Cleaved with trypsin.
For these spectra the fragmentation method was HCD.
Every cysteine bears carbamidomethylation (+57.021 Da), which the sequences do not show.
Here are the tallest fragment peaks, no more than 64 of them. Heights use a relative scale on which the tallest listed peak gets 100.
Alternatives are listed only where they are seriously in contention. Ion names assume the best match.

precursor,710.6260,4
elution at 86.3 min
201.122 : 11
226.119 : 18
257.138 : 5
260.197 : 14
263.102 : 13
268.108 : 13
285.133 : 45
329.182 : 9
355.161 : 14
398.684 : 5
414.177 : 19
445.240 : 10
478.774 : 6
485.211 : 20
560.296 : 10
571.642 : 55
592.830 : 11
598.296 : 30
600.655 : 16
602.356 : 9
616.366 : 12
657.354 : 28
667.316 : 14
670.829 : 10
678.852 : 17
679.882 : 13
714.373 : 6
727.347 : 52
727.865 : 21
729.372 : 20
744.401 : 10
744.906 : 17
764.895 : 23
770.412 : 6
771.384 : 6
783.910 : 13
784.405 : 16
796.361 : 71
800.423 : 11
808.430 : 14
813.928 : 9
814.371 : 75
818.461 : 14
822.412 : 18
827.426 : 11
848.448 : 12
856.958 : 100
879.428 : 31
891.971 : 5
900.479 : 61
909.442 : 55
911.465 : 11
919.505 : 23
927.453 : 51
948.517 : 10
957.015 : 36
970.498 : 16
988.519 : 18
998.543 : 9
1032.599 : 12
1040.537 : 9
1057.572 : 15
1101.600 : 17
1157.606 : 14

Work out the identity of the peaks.
y2 at 260.20, y5 at 616.37, y11 2+ at 679.88, y12 2+ at 744.40, y13 2+ at 808.43, y14 2+ at 856.96, y14 3+ at 571.64, y15 2+ at 900.48, y15 3+ at 600.66, y16 2+ at 957.02, b2 at 285.13, b3 at 414.18, b4 at 485.21, b5 at 598.30, b6 at 727.35, b7 at 814.37, b8 at 927.45, b9 at 1040.54, y15-NH3 2+ at 891.97, b7-H2O at 796.36, b7-H2O 2+ at 398.68, b8-H2O at 909.44, a2 at 257.14, int. SI at 201.12, int. PQ at 226.12, int. PQE at 355.16, y12 2+ isotope at 744.91

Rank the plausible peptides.
- FHEALESILSPQETLKERDENLLK (prob. 0.99)

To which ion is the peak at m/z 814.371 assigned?
mz=814.371; ion=b7; description=the first 7 residues (FHEALES), charge 1+

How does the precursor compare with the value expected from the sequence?
Expected m/z 710.6264; deviation -0.5 ppm.

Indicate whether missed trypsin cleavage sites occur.
The peptide has 2, after K16 and R18.